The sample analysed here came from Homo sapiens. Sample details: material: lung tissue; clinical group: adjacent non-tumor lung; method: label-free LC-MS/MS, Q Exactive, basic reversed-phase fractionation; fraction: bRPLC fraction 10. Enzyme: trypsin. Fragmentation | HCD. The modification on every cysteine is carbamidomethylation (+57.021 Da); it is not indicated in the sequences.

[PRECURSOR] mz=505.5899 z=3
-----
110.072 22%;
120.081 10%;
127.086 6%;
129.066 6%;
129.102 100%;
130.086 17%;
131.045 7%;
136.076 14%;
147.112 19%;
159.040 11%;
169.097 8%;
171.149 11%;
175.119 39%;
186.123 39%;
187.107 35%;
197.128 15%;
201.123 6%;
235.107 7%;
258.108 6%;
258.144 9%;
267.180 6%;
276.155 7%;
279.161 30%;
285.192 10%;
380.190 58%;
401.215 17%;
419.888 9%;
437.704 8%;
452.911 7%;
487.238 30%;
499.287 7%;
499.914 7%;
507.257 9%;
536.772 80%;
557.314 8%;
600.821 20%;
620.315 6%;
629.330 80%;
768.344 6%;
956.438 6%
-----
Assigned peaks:
y9++: 536.772
y11++: 629.330
y6++: 380.190
y1+: 175.119
int GK: 186.123
y8++: 487.238
y4++: 279.161
y10++: 600.821
y3+: 401.215
b1+: 159.040
int VGK: 285.192
y11+++: 419.888
y4+: 557.314
y7++: 437.704
a1+: 131.045
y12+++: 452.911
p-NH3+++: 499.914
b2+: 258.108
y8-NH3+: 956.438
Proposed sequence: [+43.0058]-DVGKVVDSDRPER
Match confidence: 99%
Modifications: carbamylation on the N-terminus; Molecular formula: C61H103N21O24; Theoretical neutral mass: 1513.7485 Da; Precursor mass error: -0.4 ppm; Bonds covered: 10 of 12; From protein: Cadherin-13 (CDH13, P55290); Position in protein: 158-170; Species: Homo sapiens; Precursor neutral mass: 1513.748 Da